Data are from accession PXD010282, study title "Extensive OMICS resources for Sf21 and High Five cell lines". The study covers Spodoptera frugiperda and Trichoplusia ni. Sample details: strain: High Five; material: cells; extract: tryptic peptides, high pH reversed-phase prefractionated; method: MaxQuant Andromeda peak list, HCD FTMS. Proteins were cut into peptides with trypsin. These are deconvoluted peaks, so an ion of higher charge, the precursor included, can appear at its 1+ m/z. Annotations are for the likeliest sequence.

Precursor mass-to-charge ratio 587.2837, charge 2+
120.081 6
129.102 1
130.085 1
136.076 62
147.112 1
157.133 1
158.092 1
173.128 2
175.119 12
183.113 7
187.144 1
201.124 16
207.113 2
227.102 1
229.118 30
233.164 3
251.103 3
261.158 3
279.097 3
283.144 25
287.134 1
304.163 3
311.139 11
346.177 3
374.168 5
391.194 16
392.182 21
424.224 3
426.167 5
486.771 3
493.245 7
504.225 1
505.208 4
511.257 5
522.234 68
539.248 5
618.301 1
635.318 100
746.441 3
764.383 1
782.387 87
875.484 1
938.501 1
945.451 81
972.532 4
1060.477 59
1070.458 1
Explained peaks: y1 +R at 175.119 | y2 +E at 304.163 | y3 +S at 391.194 | y4 +M at 522.234 | y5 +I at 635.318 | y6 +F at 782.387 | y7 +Y at 945.451 | y8 +D at 1060.477 | b2 +LD at 229.118 | b3 +Y at 392.182 | b4 +F at 539.248 | y1-NH3 at 158.092 | y2-NH3 at 287.134 | y4-H2O at 504.225 | y4-NH3 at 505.208 | y6-H2O at 764.383 | b3-H2O at 374.168 | a2 at 201.124 | a4 at 511.257 | int FI-CO at 233.164 | int DY-CO at 251.103 | int FI at 261.158 | int DY at 279.097 | int YF-CO at 283.144 | int YF at 311.139 | int YFI at 424.224 | int DYF at 426.167 | immonium F at 120.081 | immonium Y at 136.076
Interpretation: LDYFIMSER [99%]
Modified residues: none; Elemental formula: C53H80N12O16S; Calculated mass: 1172.5536 Da; Precursor error: -0.6 ppm; Share of listed intensity explained: 94%; Protein: DNA-(apurinic or apyrimidinic site) endonuclease (LOC113508536, A0A7E5X477); Residues: 577-585; Stretches of unproven order: none